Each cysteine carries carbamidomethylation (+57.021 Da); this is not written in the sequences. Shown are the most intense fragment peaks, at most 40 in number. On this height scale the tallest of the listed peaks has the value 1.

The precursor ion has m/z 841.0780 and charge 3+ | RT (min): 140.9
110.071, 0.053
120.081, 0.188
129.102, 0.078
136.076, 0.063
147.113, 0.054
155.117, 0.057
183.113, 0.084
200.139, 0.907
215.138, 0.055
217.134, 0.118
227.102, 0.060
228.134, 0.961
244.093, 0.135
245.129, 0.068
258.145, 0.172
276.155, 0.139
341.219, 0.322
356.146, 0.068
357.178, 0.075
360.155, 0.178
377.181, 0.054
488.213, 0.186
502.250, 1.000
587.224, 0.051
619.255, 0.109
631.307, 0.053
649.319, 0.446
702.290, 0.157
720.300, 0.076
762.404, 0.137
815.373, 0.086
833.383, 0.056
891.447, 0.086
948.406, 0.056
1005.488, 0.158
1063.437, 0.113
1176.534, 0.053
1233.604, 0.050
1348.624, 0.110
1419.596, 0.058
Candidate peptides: {"NIIPFDQMTIDDLNEIFPET[Formyl]K": "high, 90%"}
Mods: formylation on T20; Molecular formula: C113H173N25O38S; Calculated monoisotopic mass: 2520.2094 Da; From protein: ATP synthase peripheral stalk subunit d, mitochondrial (Atp5pd, Q9DCX2); Position in protein: 124-144; Taxon: Mus musculus; Measured neutral mass: 2520.212 Da
Assignments:
| m/z | ion |
|---|---|
| 147.11 | y1 |
| 276.16 | y2 |
| 502.25 | y4 |
| 649.32 | y5 |
| 762.40 | y6 |
| 891.45 | y7 |
| 1005.49 | y8 |
| 1233.60 | y10 |
| 1348.62 | y11 |
| 228.13 | b2 |
| 341.22 | b3 |
| 129.10 | y1-18 |
| 258.15 | y2-18 |
| 631.31 | y5-18 |
| 200.14 | a2 |
| 215.14 | int. TI |
| 217.13 | int. PF-28 |
| 227.10 | int. PE |
| 244.09 | int. DQ |
| 245.13 | int. PF |
| 356.15 | int. PET[Formyl] |
| 357.18 | int. LNE |
| 360.16 | int. PFD |
| 488.21 | int. PFDQ |
| 619.26 | int. PFDQM |
| 720.30 | int. PFDQMT |
| 120.08 | Imm-F |

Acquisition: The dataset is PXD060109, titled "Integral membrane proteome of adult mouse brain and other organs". The sample was taken from Mus musculus. Sample details: genotype: wild type; material: heart; extract: integral membrane fraction (carbonate-extracted); time: adult. The enzyme used for digestion was trypsin.